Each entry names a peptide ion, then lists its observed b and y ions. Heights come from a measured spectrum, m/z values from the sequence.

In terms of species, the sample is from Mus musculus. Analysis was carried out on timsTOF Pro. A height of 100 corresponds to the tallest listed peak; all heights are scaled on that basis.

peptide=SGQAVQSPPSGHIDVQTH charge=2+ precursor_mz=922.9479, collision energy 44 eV
• 344.156	77 "b4"
• 385.183	82 "y3"
• 443.225	58 "b5"
• 571.283	49 "b6"
• 599.278	42 "y5"
• 658.315	100 "b7"
• 755.368	42 "b8"
• 849.421	98 "y7"
• 906.443	23 "y8"
• 939.453	49 "b10"
• 1090.528	68 "y10"

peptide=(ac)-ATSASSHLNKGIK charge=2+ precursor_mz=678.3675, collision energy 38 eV
• 302.135	53 "b3"
• 317.218	49 "y3"
• 373.172	57 "b4"
• 445.313	32 "y4"
• 460.204	100 "b5"
• 547.236	64 "b6"
• 559.356	60 "y5"
• 672.440	42 "y6"
• 684.295	20 "b7"
• 797.379	66 "b8"
• 809.499	80 "y7"
• 896.531	54 "y8"
• 911.422	36 "b9"
• 983.563	48 "y9"
• 1039.517	29 "b10"
• 1054.600	35 "y10"
• 1096.538	75 "b11"

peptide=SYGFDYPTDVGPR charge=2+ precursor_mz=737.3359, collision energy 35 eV
• 308.124	92 "b3"
• 329.193	96 "y3"
• 428.262	97 "y4"
• 570.219	100 "b5"
• 644.336	35 "y6"
• 741.389	67 "y7"
• 904.452	74 "y8"
• 1019.479	20 "y9"